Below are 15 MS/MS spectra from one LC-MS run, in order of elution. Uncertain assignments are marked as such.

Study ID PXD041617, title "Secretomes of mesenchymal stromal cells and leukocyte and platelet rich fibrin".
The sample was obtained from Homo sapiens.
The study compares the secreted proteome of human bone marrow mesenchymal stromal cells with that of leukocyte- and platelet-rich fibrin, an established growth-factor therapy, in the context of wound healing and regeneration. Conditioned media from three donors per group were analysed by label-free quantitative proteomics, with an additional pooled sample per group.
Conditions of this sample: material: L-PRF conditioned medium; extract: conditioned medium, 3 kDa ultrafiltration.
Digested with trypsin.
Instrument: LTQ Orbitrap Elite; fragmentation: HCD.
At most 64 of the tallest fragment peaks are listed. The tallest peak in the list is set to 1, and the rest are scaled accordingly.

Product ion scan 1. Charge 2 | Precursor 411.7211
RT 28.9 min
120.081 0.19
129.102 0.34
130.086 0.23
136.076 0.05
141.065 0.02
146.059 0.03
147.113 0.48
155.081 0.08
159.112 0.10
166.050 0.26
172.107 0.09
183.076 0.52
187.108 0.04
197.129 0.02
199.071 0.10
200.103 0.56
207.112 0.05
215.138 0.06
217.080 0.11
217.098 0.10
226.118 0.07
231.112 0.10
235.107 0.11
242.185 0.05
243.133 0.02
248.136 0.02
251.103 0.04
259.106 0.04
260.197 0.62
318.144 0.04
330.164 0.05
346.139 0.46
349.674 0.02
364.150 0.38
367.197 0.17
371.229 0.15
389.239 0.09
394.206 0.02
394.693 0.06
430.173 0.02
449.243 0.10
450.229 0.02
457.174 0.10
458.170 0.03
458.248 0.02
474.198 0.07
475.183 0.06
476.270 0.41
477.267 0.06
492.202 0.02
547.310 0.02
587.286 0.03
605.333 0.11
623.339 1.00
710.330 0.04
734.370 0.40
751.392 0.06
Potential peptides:
1) AQFSEIK | 0.99
Labelled peaks:
120.081: imm(F)
129.102: y(1)-H2O
130.086: y(1)-NH3
147.113: y(1)
172.107: a(2)
183.076: b(2)-NH3
199.071: int. SE-H2O
200.103: b(2)
207.112: int. FS-CO
215.138: int. EI-CO
217.080: int. SE
217.098: int. FS-H2O
235.107: int. FS
242.185: y(2)-H2O
243.133: int. EI
260.197: y(2)
330.164: int. SEI
346.139: int. FSE-H2O
364.150: int. FSE
367.197: y(6)-H2O 2+
371.229: y(3)-H2O
389.239: y(3)
476.270: y(4)
605.333: y(5)-H2O
623.339: y(5)
734.370: y(6)-NH3
751.392: y(6)

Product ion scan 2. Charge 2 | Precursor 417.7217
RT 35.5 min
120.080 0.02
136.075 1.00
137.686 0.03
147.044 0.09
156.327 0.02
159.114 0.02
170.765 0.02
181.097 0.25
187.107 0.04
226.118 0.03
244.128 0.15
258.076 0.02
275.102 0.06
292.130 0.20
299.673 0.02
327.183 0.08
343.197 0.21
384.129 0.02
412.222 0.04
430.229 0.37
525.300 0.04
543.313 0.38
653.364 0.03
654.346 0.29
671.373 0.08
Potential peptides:
1) YQISVN(-nh3)K | 0.75
2) other | 0.25
Labelled peaks:
136.075: imm(Y)
159.114: int. SV-CO
187.107: int. SV
226.118: y(2)-H2O
244.128: y(2)
275.102: b(2)-NH3
292.130: b(2)
327.183: y(6)-H2O 2+
343.197: y(3)
412.222: y(4)-H2O
430.229: y(4)
525.300: y(5)-H2O
543.313: y(5)
653.364: y(6)-H2O
654.346: y(6)-NH3
671.373: y(6)

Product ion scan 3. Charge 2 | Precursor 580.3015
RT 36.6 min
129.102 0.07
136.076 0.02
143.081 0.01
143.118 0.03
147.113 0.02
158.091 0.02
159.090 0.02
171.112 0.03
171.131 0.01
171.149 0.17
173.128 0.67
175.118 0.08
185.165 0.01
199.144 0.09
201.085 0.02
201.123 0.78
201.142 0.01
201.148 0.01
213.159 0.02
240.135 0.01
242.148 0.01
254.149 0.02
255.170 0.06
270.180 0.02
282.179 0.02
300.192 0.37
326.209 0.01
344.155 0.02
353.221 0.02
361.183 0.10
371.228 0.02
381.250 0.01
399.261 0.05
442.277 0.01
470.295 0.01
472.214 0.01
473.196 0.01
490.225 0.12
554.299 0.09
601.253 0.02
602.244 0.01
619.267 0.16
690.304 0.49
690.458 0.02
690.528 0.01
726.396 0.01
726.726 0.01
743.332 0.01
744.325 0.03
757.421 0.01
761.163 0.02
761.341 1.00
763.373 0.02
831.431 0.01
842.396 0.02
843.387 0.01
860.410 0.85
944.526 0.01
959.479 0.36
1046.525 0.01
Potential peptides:
1) SLVVAAEEGER | 0.99
Labelled peaks:
143.081: int. AA
143.118: int. VA-CO
158.091: y(1)-NH3
171.112: int. VA
171.149: int. VV-CO
173.128: a(2)
175.118: y(1)
185.165: int. LV-CO
199.144: int. VV
201.085: int. AE
201.123: b(2)
213.159: int. LV
242.148: int. VAA
270.180: int. VVA
282.179: b(3)-H2O
300.192: b(3)
344.155: y(3)-NH3
361.183: y(3)
381.250: b(4)-H2O
399.261: b(4)
470.295: b(5)
472.214: y(4)-H2O
473.196: y(4)-NH3
490.225: y(4)
601.253: y(5)-H2O
602.244: y(5)-NH3
619.267: y(5)
690.304: y(6)
743.332: y(7)-H2O
761.341: y(7)
842.396: y(8)-H2O
843.387: y(8)-NH3
860.410: y(8)
959.479: y(9)

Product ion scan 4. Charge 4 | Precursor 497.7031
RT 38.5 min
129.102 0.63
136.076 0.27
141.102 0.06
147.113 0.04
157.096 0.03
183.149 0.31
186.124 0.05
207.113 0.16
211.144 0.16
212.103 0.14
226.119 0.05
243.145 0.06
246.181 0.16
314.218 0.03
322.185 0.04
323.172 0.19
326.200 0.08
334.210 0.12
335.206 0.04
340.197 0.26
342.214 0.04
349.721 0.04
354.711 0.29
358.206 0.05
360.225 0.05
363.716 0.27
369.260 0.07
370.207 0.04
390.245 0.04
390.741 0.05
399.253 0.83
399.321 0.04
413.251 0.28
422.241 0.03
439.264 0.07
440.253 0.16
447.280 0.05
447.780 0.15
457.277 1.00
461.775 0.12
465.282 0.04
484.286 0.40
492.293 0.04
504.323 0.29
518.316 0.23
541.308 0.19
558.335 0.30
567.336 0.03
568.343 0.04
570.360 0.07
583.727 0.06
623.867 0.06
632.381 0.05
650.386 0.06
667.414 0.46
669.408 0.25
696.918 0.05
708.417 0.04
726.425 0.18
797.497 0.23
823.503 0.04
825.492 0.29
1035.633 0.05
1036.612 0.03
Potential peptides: not identified

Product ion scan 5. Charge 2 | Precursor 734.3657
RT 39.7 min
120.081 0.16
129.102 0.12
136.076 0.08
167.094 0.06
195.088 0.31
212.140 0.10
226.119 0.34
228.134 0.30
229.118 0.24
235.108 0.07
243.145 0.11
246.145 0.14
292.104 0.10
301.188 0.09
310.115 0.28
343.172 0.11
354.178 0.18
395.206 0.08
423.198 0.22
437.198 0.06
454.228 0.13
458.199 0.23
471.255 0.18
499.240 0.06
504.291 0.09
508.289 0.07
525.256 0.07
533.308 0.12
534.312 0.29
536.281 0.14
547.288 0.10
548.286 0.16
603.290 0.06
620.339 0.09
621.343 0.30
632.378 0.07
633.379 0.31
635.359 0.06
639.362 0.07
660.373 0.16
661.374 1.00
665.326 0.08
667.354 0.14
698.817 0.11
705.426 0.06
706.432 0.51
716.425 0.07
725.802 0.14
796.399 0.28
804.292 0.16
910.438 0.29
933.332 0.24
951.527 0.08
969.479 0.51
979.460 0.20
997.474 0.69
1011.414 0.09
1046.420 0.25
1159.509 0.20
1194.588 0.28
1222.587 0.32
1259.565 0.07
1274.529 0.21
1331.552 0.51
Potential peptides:
1) IRAYYENSPQQV | 0.99
Labelled peaks:
136.076: imm(Y)
228.134: y(2)-H2O
229.118: y(2)-NH3
246.145: y(2)
354.178: int. PQQ
454.228: y(4)-NH3
471.255: y(4)
499.240: b(8) 2+
504.291: b(4)
639.362: a(5)
667.354: b(5)
796.399: b(6)
910.438: b(7)
969.479: a(8)
979.460: b(8)-H2O
997.474: b(8)
1194.588: a(10)
1222.587: b(10)

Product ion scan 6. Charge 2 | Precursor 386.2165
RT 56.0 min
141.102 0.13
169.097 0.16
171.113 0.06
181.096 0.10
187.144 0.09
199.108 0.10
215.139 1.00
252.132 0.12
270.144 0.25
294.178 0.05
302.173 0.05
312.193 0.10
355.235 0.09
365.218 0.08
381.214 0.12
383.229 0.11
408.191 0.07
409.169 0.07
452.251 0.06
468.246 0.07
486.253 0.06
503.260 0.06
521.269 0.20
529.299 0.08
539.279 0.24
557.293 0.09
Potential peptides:
1) TLLGDGPV | 0.25
2) other | 0.75
Labelled peaks:
187.144: a(2)
215.139: b(2)
529.299: a(6)
539.279: b(6)-H2O
557.293: b(6)

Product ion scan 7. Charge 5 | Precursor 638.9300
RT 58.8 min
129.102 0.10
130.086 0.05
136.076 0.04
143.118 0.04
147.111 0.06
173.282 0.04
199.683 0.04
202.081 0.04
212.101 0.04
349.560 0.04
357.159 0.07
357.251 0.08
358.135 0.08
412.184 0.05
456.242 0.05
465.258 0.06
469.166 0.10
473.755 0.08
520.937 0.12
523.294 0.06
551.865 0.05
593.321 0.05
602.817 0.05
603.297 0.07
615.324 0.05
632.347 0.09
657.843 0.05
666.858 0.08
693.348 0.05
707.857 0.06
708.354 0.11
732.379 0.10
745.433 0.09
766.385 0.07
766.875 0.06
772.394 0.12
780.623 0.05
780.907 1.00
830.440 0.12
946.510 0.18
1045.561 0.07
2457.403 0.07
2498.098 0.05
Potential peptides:
1) QFRSLLSNVEGDNAVPMQHNNRPTQPLK | 0.90
Labelled peaks:
129.102: y(1)-H2O
130.086: y(1)-NH3
147.111: y(1)
202.081: int. SN
357.159: int. PMQ
357.251: y(3)
358.135: int. GDNA
473.755: b(8) 2+
520.937: y(13) 3+
523.294: b(9) 2+
615.324: b(5)-NH3
632.347: b(5)
657.843: y(11)-H2O 2+
666.858: y(11) 2+
732.379: y(12) 2+
745.433: b(6)
766.385: b(14) 2+
772.394: y(13)-NH3 2+
780.907: y(13) 2+
830.440: y(14) 2+
946.510: b(8)
1045.561: b(9)

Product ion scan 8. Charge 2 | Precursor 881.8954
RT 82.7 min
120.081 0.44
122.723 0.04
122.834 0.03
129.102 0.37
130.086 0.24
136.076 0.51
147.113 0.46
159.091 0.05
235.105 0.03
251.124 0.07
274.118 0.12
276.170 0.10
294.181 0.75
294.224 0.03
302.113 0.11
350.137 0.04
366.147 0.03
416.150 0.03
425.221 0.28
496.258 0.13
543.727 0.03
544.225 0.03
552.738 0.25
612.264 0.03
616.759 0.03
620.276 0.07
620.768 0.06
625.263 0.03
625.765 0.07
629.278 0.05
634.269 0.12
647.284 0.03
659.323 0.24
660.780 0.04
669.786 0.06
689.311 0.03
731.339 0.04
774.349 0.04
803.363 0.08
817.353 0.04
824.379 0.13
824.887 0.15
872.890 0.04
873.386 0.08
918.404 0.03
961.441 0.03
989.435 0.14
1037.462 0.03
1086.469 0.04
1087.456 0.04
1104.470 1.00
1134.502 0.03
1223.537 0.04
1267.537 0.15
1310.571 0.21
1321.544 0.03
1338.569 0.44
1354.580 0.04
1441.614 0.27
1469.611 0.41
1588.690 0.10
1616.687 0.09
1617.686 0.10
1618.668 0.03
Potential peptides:
1) DWNGRTSTADYAMFK | 0.99
Labelled peaks:
120.081: imm(F)
129.102: y(1)-H2O
130.086: y(1)-NH3
136.076: imm(Y)
147.113: y(1)
159.091: imm(W)
235.105: int. YA
274.118: a(2)
276.170: y(2)-H2O
294.181: y(2)
302.113: b(2)
366.147: int. YAM
425.221: y(3)
496.258: y(4)
543.727: b(10)-H2O 2+
544.225: b(10)-NH3 2+
552.738: b(10) 2+
625.263: b(11)-H2O 2+
629.278: b(5)
634.269: b(11) 2+
659.323: y(5)
660.780: b(12)-H2O 2+
669.786: b(12) 2+
731.339: y(13) 2+
774.349: y(6)
817.353: b(7)
824.379: y(14) 2+
824.887: y(14) 2+ M+1
872.890: precursor-H2O 2+
873.386: precursor-NH3 2+
918.404: b(8)
961.441: a(9)
989.435: b(9)
1104.470: b(10)
1134.502: y(10)
1267.537: b(11)
1310.571: a(12)
1321.544: b(12)-NH3
1338.569: b(12)
1441.614: a(13)
1469.611: b(13)
1588.690: a(14)
1616.687: b(14)
1617.686: b(14) M+1

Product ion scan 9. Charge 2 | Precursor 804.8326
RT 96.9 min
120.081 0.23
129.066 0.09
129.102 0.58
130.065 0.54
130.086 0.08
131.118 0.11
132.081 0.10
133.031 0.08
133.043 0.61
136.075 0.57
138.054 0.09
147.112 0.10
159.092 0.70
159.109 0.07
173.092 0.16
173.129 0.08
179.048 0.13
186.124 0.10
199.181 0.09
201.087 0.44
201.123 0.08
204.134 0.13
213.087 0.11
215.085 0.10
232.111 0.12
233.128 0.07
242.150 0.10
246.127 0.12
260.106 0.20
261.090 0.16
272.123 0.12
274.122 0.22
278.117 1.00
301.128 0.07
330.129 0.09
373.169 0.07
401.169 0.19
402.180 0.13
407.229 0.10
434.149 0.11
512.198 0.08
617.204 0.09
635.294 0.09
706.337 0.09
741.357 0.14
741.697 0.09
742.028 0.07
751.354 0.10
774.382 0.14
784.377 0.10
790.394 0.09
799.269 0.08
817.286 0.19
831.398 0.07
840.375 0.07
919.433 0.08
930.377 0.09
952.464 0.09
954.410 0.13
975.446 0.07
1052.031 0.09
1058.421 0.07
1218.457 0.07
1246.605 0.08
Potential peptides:
1) AEAEEDGDLQC(cam)LC(cam)V | 0.99
Labelled peaks:
133.043: imm(C(cam))
173.092: a(2)
201.087: b(2)
260.106: y(2)-H2O
272.123: b(3)
278.117: y(2)
330.129: int. EAE
373.169: a(4)
401.169: b(4)
402.180: int. LQC(cam)
512.198: b(5)-H2O
799.269: b(8)-H2O
817.286: b(8)
930.377: b(9)
1058.421: b(10)
1218.457: b(11)

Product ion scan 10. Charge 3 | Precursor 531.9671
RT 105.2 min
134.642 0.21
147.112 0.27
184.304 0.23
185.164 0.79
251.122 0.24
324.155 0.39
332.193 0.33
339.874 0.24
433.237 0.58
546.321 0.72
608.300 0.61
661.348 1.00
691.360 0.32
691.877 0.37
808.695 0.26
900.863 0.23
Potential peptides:
1) VLPPELGNLDLTGQK | 0.90
Labelled peaks:
147.112: y(1)
185.164: a(2)
324.155: int. PPE
332.193: y(3)
433.237: y(4)
546.321: y(5)
608.300: int. PPELGN
661.348: y(6)
691.360: y(13) 2+

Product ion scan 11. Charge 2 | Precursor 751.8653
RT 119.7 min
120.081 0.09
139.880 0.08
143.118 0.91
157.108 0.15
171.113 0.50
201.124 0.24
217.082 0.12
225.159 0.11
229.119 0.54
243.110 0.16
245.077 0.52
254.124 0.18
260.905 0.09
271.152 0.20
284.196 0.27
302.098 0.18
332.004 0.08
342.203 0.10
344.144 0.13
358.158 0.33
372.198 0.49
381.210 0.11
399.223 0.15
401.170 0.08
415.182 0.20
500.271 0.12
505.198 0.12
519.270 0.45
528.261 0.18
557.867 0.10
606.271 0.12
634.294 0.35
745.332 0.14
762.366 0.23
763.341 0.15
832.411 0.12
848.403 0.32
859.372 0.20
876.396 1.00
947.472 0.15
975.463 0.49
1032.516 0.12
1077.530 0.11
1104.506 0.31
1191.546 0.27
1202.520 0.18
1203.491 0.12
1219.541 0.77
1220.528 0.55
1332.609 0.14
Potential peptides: not identified

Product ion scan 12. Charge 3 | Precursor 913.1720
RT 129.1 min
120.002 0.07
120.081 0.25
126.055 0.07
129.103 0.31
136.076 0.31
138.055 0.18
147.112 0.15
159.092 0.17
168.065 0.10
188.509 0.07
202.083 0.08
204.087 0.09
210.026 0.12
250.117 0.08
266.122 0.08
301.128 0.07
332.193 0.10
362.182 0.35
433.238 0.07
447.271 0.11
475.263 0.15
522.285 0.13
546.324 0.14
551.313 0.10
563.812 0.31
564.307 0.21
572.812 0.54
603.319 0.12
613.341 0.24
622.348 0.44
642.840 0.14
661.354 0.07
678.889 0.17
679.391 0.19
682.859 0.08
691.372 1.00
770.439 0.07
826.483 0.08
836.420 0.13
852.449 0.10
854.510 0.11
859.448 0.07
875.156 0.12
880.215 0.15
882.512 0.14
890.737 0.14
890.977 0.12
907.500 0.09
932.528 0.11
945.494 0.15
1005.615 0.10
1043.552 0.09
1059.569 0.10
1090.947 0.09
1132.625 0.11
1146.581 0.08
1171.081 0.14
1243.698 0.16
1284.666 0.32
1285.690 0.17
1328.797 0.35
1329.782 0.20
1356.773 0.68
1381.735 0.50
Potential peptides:
1) (pyro)-ELHIQGNRLTVLPPELGNLDLTGQK | 0.70
2) other | 0.30
Labelled peaks:
129.103: y(1)-H2O
147.112: y(1)
332.193: y(3)
362.182: b(3)
433.238: y(4)
447.271: a(4)
475.263: b(4)
522.285: b(9) 2+
546.324: y(5)
563.812: b(10)-H2O 2+
564.307: b(10)-NH3 2+
572.812: b(10) 2+
603.319: b(5)
613.341: b(11)-H2O 2+
622.348: b(11) 2+
642.840: y(12) 2+
661.354: y(6)
678.889: b(12) 2+
679.391: b(12) 2+ M+1
682.859: y(13)-NH3 2+
691.372: y(13) 2+
907.500: precursor-NH3 3+
945.494: y(9)
1059.569: y(20)-NH3 2+
1243.698: b(11)
1284.666: y(12)
1356.773: b(12)
1381.735: y(13)

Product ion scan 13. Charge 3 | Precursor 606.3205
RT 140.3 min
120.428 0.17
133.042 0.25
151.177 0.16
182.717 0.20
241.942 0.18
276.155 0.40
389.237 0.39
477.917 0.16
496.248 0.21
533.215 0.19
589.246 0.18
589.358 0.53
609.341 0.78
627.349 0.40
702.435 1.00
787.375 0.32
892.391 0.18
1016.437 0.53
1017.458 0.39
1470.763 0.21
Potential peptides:
1) ELRDIC(cam)NDVLSLLEK | 0.99
Labelled peaks:
133.042: imm(C(cam))
276.155: y(2)
389.237: y(3)
496.248: b(4)-H2O
589.358: y(5)
609.341: b(5)-H2O
627.349: b(5)
702.435: y(6)
787.375: b(6)
1016.437: b(8)

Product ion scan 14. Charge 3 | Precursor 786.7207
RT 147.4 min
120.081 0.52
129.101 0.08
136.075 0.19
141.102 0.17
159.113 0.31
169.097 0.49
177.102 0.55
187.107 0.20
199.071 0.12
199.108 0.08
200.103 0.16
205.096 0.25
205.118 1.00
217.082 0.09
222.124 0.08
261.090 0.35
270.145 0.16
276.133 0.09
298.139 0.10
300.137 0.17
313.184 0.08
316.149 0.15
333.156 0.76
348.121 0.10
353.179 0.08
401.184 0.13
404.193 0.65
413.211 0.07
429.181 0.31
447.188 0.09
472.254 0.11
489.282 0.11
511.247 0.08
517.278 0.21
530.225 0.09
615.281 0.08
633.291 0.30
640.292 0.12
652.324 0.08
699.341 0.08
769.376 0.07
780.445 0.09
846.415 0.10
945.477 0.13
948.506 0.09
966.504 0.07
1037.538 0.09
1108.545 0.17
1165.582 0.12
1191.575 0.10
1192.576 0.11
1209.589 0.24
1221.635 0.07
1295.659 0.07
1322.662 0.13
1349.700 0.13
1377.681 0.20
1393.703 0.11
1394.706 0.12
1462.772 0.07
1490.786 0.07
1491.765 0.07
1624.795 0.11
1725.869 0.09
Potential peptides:
1) GFQALGDAADIRFVYTPAMESV | 0.90
Labelled peaks:
120.081: imm(F)
136.075: imm(Y)
141.102: int. PA-CO
169.097: int. PA
177.102: a(2)
187.107: y(2)-H2O
199.071: int. ES-H2O
199.108: int. TP
200.103: int. QA
205.096: b(2)
205.118: y(2)
217.082: int. ES
261.090: int. ME
270.145: int. TPA
276.133: int. FQ
300.137: int. PAM
316.149: y(3)-H2O
333.156: b(3)
348.121: int. MES
401.184: int. TPAM
404.193: b(4)
429.181: int. PAME
447.188: y(4)-H2O
489.282: a(5)
517.278: b(5)
615.281: y(6)-H2O
633.291: y(6)
1394.706: y(12)-H2O
1725.869: b(16)

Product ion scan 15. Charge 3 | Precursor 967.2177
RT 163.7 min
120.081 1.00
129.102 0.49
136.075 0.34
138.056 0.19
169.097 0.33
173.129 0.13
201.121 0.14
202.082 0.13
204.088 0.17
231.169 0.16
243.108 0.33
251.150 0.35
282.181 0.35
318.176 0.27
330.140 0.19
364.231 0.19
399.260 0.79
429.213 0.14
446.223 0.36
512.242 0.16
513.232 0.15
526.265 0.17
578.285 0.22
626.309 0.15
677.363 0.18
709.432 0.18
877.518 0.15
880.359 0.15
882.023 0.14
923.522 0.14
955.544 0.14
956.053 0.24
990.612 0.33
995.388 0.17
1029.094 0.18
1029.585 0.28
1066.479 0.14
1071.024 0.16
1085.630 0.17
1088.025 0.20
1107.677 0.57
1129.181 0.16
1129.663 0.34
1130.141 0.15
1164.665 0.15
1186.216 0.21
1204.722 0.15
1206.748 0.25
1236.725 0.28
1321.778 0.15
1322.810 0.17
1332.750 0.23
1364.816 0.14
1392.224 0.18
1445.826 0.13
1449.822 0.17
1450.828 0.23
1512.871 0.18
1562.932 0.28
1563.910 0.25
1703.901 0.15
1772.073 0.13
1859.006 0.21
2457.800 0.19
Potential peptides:
1) VSNQTLSLFFTVLQDVPVRDLKPAIV | 0.90
Labelled peaks:
120.081: imm(F)
169.097: b(2)-H2O
231.169: y(2)
282.181: int. PAI
330.140: int. SNQ
399.260: y(4)
429.213: b(4)
512.242: b(5)-H2O
513.232: b(5)-NH3
626.309: b(6)-NH3
709.432: int. PVRDLK
882.023: y(16) 2+
955.544: y(17) 2+
956.053: y(17) 2+ M+1
1029.094: y(18) 2+
1085.630: y(19) 2+
1107.677: y(10)
1206.748: y(11)
1321.778: y(12)
1449.822: y(13)
1450.828: y(13) M+1
1562.932: y(14)